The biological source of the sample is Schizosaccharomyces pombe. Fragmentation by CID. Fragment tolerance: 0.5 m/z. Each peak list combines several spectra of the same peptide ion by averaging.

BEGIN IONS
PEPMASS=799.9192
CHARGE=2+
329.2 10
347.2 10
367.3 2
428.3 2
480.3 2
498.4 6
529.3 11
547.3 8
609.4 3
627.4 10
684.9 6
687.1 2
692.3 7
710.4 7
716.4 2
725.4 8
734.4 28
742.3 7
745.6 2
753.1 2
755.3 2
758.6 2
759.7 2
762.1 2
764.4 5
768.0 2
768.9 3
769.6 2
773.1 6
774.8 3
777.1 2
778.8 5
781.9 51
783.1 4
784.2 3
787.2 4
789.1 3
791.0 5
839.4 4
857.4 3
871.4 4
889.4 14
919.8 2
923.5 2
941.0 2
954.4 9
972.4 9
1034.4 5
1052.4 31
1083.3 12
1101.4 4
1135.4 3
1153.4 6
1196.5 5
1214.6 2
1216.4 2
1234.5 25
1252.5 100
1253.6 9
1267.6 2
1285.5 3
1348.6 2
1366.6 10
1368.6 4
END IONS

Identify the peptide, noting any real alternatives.
VLTALEDFYTVNTL
Confidence: near certain, 99%
Other candidates: n/a

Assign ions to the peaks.
329.2 -> y3-H2O | 347.2 -> y3 | 367.3 -> b4-H2O | 428.3 -> y4-H2O | 480.3 -> b5-H2O | 498.4 -> b5 | 529.3 -> y5-H2O | 547.3 -> y5 | 609.4 -> b6-H2O | 627.4 -> b6 | 692.3 -> y6-H2O | 710.4 -> y6 | 742.3 -> b7 | 791.0 -> parent-H2O(2+) | 839.4 -> y7-H2O | 857.4 -> y7 | 871.4 -> b8-H2O | 889.4 -> b8 | 954.4 -> y8-H2O | 972.4 -> y8 | 1034.4 -> b9-H2O | 1052.4 -> b9 | 1083.3 -> y9-H2O | 1101.4 -> y9 | 1135.4 -> b10-H2O | 1153.4 -> b10 | 1196.5 -> y10-H2O | 1234.5 -> b11-H2O | 1252.5 -> b11 | 1253.6 -> b11+i | 1267.6 -> y11-H2O | 1285.5 -> y11 | 1348.6 -> b12-H2O | 1366.6 -> b12 | 1368.6 -> y12-H2O

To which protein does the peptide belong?
Fructose-bisphosphate aldolase (fba1, P36580), residues 345 to 358.